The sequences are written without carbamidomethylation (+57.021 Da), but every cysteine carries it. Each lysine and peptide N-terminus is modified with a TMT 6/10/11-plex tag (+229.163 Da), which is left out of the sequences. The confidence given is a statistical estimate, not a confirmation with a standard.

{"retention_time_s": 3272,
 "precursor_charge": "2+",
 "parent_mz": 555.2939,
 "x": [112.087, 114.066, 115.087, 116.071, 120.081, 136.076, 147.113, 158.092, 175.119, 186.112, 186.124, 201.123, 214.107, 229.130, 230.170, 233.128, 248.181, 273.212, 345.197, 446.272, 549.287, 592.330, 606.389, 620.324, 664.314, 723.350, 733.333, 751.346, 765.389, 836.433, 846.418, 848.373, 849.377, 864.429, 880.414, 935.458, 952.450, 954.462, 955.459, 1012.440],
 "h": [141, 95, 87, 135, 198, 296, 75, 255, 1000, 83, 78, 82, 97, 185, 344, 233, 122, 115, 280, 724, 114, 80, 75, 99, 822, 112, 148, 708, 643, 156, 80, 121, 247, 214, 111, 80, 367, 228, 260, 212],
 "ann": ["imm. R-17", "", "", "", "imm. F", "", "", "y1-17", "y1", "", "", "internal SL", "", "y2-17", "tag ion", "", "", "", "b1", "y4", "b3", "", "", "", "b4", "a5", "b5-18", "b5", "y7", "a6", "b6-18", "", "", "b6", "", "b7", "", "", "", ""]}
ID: DFGDSLAR [0.99]
Precursor mass error: +1.5 ppm; Matched intensity: 66%; Backbone bonds with an ion: 6 of 7; Species: Homo sapiens; Neutral mass: 1108.573 Da; Residues whose order the peaks leave open: F2-G3

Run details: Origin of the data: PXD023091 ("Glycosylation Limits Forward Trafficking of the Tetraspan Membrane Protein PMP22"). Sample: Homo sapiens. Conditions of this sample: strain: HEK293; material: cell lysate; treatment: anti-myc co-immunoprecipitation (PMP22 bait); extract: anti-myc immunoprecipitate; method: TMT 6-plex, MudPIT LC-MS/MS. Cleaved with trypsin. The fragmentation method was HCD.